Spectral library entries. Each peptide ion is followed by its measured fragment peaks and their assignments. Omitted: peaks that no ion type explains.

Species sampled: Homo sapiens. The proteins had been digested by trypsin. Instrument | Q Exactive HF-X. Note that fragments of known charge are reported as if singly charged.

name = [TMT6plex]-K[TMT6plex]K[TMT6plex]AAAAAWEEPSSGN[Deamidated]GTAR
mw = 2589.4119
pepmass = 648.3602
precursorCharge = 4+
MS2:
102.0551, 20 E immonium
159.0921, 44 W immonium
175.1194, 14 y1
230.1709, 58 intact tag
404.2256, 31 y4
576.2753, 8 y6
663.3073, 15 y7
750.3398, 21 y8
847.3925, 45 y9
1086.7625, 12 b4
1129.8063, 6 a5
1157.8007, 32 b5
1200.8430, 15 a6
1228.8379, 75 b6
1271.8802, 18 a7
1299.8750, 100 b7
1457.9583, 26 a8
1485.9517, 33 b8
1587.0011, 7 a9
1614.9991, 34 b9
1744.0400, 12 b10
Estimated confidence: confident, 98%